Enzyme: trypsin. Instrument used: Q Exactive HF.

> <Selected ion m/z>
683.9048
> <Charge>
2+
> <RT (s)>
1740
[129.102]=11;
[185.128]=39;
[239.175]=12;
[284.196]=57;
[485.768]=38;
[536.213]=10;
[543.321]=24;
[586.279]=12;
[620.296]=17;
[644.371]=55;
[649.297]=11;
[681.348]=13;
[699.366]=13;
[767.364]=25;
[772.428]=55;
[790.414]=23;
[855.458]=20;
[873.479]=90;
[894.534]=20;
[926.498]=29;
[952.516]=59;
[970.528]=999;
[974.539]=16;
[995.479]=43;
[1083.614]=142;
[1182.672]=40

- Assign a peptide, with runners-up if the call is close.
  LAVLPTQTSALPR (confidence 99%)

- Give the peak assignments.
  185.128 is b2+, 284.196 is b3+, 485.768 is y9++, 543.321 is y5+, 586.279 is PTQTSA internal, 644.371 is y6+, 772.428 is y7+, 855.458 is y8-H2O+, 873.479 is y8+, 952.516 is y9-H2O+, 970.528 is y9+, 1083.614 is y10+, 1182.672 is y11+

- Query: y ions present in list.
  y5, y6, y7, y8, y9, y10 and y11.

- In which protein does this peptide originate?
  Ribosome biogenesis regulatory protein (PPAR00522_LOCUS7694, A0A7S0V0R9, Polytomella parva), residues 85 to 97.

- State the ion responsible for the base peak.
  m/z 970.528 is due to y9+, that is, the last 9 residues (PTQTSALPR), charge 1+.

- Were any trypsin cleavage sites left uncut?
  There are none.